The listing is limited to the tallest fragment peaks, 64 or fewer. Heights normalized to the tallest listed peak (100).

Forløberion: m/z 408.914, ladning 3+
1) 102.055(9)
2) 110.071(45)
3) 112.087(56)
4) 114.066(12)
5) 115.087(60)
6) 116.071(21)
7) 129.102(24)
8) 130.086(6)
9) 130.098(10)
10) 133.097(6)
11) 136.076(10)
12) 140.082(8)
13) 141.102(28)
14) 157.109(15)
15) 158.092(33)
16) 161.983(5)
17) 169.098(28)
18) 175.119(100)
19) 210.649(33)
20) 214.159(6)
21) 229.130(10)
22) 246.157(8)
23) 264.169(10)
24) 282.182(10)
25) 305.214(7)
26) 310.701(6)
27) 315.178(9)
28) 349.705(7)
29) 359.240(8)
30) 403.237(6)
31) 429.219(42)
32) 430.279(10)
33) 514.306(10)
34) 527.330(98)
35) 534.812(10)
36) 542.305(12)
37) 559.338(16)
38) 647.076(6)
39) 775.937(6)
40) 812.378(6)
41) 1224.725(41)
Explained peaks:
  175.119 y1
  246.157 y2
  359.240 y3
  430.279 y4
  527.330 y5
  264.169 y5++
  534.812 y10++
  315.178 b3
  158.092 b3++
  429.219 b4
  542.305 b5
  349.705 b6++
  157.109 y1-H2O
  229.130 y2-NH3
  514.306 a5
  403.237 prec-NH3+++
  1224.725 prec
  141.102 int PA-CO
  169.098 int PA
  282.182 int PAL
  112.087 R-NH3 immonium
Interpretation: RASNLRPALAR
Probability: 99%
Modified residues: none; Formula: C51H93N21O14; Theoretical neutral mass: 1223.7211 Da; Explained intensity: 65%; Protein: Ribosomal silencing factor RsfS (rsfS, Q0KD63); Observed mass: 1223.720 Da

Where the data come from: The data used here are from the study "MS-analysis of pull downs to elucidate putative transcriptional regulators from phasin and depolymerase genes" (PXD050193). Species sampled: Cupriavidus necator H16. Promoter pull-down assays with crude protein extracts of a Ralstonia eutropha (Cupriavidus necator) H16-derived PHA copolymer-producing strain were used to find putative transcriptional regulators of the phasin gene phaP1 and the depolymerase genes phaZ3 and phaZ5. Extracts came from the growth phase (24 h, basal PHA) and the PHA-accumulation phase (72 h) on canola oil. Recorded for this sample: strain: Re2058/pCB113 (derived from H16); material: promoter pull-down eluate from crude protein extract; medium: mineral salts medium with canola oil and urea; treatment: promoter DNA pull-down. The protease used was trypsin. Which instrument? Q Exactive HF. Processing: isotope clusters collapsed and converted to charge 1; other peaks left as measured.